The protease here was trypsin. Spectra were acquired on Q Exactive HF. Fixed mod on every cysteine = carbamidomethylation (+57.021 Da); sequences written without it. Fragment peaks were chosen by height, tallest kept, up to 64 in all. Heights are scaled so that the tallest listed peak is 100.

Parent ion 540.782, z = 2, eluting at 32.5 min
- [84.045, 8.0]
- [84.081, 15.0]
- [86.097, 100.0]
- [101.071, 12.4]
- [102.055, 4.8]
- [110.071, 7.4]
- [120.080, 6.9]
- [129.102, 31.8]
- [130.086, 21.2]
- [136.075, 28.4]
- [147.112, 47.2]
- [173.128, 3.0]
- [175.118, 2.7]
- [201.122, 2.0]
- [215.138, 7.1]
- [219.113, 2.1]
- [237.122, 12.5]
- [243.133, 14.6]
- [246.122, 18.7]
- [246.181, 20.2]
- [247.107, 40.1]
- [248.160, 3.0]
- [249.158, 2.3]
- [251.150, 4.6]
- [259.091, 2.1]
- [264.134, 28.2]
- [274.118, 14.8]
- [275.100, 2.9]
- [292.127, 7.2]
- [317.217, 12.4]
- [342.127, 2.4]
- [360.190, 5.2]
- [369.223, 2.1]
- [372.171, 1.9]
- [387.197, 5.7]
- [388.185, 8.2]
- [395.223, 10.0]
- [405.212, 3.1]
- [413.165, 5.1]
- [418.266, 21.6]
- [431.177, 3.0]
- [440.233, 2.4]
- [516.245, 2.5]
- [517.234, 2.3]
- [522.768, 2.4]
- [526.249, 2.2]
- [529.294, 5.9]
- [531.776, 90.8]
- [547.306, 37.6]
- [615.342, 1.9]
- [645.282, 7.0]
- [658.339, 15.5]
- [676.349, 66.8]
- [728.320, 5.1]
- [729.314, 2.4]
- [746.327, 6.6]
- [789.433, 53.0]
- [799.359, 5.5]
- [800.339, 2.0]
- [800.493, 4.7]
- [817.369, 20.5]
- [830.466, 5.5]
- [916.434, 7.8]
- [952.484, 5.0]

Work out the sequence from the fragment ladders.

The neutral mass of the precursor (m/z 540.782, 2+) is 1079.549 Da.

y series, C-terminal end first, starting from the mass of water plus a proton (19.018):
y1 147.112: +128.094 = K
y2 246.181: +99.069 = V
y3 317.217: +71.036 = A
y4 418.266: +101.049 = T
y5 547.306: +129.040 = E
y6 676.349: +129.043 = E
y7 789.433: +113.084 = L/I
From the last y ion to the intact peptide (MH+): 291.12 = a gap (could be Q + Y, in either order)

b series, N-terminal end first, starting from the mass of a proton (1.007):
b2 292.127: +291.120 = a gap (could be Q + Y, in either order)
b3 405.212: +113.085 = L/I

What the steps support is [gap 291.120]LEETAVK; they leave the rest open. L stands for leucine or isoleucine, which have the same mass.

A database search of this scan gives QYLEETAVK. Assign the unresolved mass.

QY weighs 291.122, for the gap of 291.120.
Total: 1079.550 Da calculated, 1079.549 Da from the precursor.

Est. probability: 0.99
Fragment matches: {"84.045": "imm E-H2O", "84.081": "imm K-NH3", "86.097": "imm L/I", "101.071": "a1", "102.055": "imm E", "129.102": "y1-H2O", "130.086": "y1-NH3", "136.075": "imm Y", "147.112": "y1", "201.122": "y4-NH3^2+", "215.138": "int LE-CO", "243.133": "int LE", "246.181": "y2", "259.091": "int EE", "264.134": "a2", "274.118": "b2-H2O", "275.100": "b2-NH3", "292.127": "b2", "317.217": "y3", "387.197": "b3-H2O", "388.185": "b3-NH3", "395.223": "y7^2+", "405.212": "b3", "418.266": "y4", "431.177": "int EETA", "516.245": "b4-H2O", "529.294": "y5-H2O", "531.776": "prec-H2O^2+", "547.306": "y5", "645.282": "b5-H2O", "658.339": "y6-H2O", "676.349": "y6", "746.327": "b6-H2O", "789.433": "y7", "817.369": "b7-H2O", "916.434": "b8-H2O"}